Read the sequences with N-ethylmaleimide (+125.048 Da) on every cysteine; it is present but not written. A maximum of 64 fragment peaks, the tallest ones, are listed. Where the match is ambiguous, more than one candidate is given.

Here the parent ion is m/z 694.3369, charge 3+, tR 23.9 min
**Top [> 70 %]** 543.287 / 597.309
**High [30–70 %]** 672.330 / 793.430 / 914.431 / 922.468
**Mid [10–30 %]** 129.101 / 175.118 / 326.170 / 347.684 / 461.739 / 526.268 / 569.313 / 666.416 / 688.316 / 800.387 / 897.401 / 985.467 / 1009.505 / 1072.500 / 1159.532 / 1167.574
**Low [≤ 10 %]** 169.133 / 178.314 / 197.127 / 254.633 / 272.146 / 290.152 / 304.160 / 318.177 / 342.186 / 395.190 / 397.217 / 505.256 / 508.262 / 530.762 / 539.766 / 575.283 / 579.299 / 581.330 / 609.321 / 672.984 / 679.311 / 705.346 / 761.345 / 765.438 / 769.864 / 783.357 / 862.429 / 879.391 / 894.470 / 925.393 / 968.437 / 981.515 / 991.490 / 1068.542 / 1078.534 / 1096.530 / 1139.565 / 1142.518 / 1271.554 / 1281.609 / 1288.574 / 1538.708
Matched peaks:
m/z 175.118: y1
m/z 304.160: y2
m/z 543.287: y5
m/z 272.146: y5^2+
m/z 672.330: y6
m/z 800.387: y7
m/z 914.431: y8
m/z 985.467: y9
m/z 1072.500: y10
m/z 1159.532: y11
m/z 1288.574: y12
m/z 342.186: b3
m/z 526.268: b5
m/z 597.309: b6
m/z 347.684: b7^2+
m/z 793.430: b8
m/z 397.217: b8^2+
m/z 922.468: b9
m/z 461.739: b9^2+
m/z 1009.505: b10
m/z 505.256: b10^2+
m/z 1096.530: b11
m/z 1167.574: b12
m/z 1281.609: b13
m/z 705.346: b14^2+
m/z 1538.708: b15
m/z 769.864: b15^2+
m/z 783.357: y7-17
m/z 897.401: y8-17
m/z 968.437: y9-17
m/z 1271.554: y12-17
m/z 508.262: b5-18
m/z 254.633: b5-18^2+
m/z 579.299: b6-18
m/z 290.152: b6-18^2+
m/z 991.490: b10-18
m/z 1078.534: b11-18
m/z 539.766: b11-18^2+
m/z 575.283: b12-18^2+
m/z 761.345: b15-17^2+
m/z 569.313: a6
m/z 765.438: a8
m/z 981.515: a10
m/z 1068.542: a11
m/z 169.133: internal-PV-28
m/z 197.127: internal-PV
m/z 326.170: internal-PVE
First choice: RANPSAPVESSANQEPAAER [very strong]
Modifications: none; Chemical formula: C84H137N29O33; Backbone bonds with an ion: 14 of 19; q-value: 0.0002; Protein match: THO complex subunit 2 (FGENESH: predicted gene_6.356, A0A0K3CF41); Position in protein: 127-146; Measured neutral mass: 2079.989 Da; Residues whose order the peaks leave open: R1-N3, P4-S5, P16-A18

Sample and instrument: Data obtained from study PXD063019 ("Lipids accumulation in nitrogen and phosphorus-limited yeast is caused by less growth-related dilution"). Species in the dataset: Yarrowia lipolytica and Rhodotorula toruloides. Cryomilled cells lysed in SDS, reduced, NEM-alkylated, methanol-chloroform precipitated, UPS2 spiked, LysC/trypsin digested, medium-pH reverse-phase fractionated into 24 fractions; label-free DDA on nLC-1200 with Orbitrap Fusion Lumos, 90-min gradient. Digested with trypsin. For these spectra the fragmentation method was HCD.